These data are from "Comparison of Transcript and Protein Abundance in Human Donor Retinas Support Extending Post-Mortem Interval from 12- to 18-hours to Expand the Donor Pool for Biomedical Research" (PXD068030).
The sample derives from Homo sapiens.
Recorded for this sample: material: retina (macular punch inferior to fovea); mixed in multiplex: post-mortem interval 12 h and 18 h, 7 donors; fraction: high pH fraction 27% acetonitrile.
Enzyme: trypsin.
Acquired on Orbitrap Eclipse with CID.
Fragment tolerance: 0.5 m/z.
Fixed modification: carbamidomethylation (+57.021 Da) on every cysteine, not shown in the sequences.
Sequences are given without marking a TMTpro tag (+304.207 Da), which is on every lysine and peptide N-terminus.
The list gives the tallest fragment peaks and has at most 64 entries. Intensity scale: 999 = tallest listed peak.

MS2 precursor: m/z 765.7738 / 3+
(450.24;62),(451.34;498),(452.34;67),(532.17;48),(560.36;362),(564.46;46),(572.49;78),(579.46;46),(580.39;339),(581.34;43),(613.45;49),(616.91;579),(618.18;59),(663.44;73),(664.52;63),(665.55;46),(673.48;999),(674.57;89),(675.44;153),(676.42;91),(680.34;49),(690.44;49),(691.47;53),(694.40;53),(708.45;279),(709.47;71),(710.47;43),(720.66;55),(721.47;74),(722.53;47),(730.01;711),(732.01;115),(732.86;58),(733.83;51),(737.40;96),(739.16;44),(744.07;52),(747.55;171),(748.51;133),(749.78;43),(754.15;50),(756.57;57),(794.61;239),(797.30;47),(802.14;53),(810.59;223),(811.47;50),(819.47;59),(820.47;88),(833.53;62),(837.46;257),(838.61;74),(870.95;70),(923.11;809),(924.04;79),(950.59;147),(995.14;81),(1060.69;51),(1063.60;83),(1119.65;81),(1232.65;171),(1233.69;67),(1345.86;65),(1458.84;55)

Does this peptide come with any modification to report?
Nope.

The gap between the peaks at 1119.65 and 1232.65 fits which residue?
Spacing 113.00 -> leucine or isoleucine (L/I), residue mass 113.08.

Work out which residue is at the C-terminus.
Lysine, K.

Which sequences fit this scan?
SSAGGVENLILLEQEK (0.99)

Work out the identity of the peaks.
  673.48 b11²⁺
  923.11 b15²⁺
  730.01 b12²⁺
  616.91 b10²⁺
  451.34 y1
  560.36 b9²⁺
  580.39 y2
  708.45 y3
  837.46 y4
  794.61 b13²⁺
  1232.65 b10
  950.59 y5
  820.47 y4-NH3
  1063.60 y6
  1119.65 b9
  838.61 y4+i
  709.47 y3+i
  452.34 y1+i
  1233.69 b10+i
  1345.86 b11
  819.47 y4-H2O
  1458.84 b12
  691.47 y3-NH3
  690.44 y3-H2O
  581.34 y2+i

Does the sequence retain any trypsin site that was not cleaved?
No.